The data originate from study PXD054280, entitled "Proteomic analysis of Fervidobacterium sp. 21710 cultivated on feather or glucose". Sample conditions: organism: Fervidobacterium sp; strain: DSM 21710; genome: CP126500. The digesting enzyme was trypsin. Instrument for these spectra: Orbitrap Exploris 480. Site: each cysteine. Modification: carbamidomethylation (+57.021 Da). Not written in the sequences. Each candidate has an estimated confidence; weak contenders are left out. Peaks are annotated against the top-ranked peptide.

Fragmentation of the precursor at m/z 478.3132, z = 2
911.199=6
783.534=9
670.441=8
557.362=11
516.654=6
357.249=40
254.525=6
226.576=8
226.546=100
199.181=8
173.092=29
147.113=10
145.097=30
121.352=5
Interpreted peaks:
a2	145.097
y1	147.113
b2	173.092
y3	357.249
y5	557.362
y7	783.534
Putative IDs: {"TALISIPLK": "99%"}
Mods: none | Formula: C45H82N10O12 | Mass error: +0.5 ppm | Matched intensity: 47% | Residues whose order the peaks leave open: T1-A2, S5-I6, P7-L8